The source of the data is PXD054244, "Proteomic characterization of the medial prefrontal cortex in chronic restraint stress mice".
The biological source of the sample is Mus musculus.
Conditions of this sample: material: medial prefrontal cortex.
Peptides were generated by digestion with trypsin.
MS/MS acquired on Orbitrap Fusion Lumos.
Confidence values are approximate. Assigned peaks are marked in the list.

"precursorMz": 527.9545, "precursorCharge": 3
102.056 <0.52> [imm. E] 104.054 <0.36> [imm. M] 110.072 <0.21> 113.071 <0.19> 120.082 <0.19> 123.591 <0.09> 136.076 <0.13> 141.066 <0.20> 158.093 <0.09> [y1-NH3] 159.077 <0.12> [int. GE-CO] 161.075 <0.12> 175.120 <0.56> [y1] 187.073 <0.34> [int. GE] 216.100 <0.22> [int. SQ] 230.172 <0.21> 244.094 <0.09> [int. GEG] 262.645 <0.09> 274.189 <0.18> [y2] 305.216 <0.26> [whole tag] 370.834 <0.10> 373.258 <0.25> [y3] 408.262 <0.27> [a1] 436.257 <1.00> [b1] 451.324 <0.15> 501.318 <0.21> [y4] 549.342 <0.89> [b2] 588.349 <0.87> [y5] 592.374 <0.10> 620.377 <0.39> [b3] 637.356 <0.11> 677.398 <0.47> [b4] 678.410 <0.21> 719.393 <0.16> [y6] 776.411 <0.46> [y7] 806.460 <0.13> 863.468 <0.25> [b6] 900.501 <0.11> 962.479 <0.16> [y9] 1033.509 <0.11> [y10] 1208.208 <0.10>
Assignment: [+304.2071]-MLAGEGMSQVVR
Reliability: almost certain, 99%
Modifications: a TMTpro tag on the N-terminus
Formula: C60[13C]7H117N17[15N]2O20S2
Calculated mass: 1580.8339 Da
Explained intensity: 77%
Bonds covered: 11 of 11
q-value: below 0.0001
From protein: Adhesion G protein-coupled receptor B2 (Adgrb2, Q8CGM1)
Residues the ladder does not order: none